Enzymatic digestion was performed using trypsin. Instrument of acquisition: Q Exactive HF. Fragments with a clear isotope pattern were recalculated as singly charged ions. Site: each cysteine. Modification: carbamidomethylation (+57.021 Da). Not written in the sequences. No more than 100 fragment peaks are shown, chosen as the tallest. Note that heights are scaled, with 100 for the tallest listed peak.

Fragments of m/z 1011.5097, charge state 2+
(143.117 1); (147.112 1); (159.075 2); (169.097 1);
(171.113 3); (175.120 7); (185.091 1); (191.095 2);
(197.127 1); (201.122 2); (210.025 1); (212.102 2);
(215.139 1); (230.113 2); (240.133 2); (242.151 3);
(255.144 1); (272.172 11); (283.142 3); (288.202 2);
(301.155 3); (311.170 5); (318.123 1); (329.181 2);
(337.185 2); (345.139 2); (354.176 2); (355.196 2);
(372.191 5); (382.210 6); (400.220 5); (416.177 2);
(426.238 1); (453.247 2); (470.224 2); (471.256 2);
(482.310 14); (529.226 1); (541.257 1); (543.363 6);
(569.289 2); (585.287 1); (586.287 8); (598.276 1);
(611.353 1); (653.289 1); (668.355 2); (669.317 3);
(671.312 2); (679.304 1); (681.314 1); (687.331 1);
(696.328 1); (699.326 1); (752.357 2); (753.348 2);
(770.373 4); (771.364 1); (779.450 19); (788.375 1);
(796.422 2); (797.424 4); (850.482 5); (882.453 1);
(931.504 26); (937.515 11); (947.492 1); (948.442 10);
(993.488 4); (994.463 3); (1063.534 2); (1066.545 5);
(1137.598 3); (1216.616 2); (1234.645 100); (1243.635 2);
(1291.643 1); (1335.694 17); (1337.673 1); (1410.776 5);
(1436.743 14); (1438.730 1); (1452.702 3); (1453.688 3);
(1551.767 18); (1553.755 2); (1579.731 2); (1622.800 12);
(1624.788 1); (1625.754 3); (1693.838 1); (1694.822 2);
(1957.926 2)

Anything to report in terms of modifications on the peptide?
None to report.

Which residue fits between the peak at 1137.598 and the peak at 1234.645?
Gap 97.047: proline (P), residue mass 97.053.

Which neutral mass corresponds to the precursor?
2021.005 Da, the result of (m/z minus 1.00728) times 2.

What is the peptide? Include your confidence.
#1 VAASAADTTPAESAPAEPLPR	99%

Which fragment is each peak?
143.117: a2
159.075: int AS
169.097: int PA
171.113: b2
175.120: y1
212.102: int AAS-H2O
230.113: int AAS
240.133: int APA
242.151: b3
255.144: y2-NH3
272.172: y2
311.170: b4-H2O
329.181: b4
345.139: int SAAD
382.210: b5-H2O
400.220: b5
453.247: b6-H2O
471.256: b6
482.310: y4
569.289: y11(2+)
586.287: b7
611.353: y5
668.355: y13(2+)
669.317: b8-H2O
687.331: b8
770.373: b9-H2O
779.450: y7
788.375: b9
850.482: y8
937.515: y9
1066.545: y10
1137.598: y11
1216.616: y12-H2O
1234.645: y12
1335.694: y13
1436.743: y14
1551.767: y15
1622.800: y16
1693.838: y17

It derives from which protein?
SURF1-like protein (SRIMR7_31935, A0ABY3Z901), residues 289 to 309.

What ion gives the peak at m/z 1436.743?
The peak at m/z 1436.743 comes from y14, that is, the last 14 residues (TTPAESAPAEPLPR), charge 1+.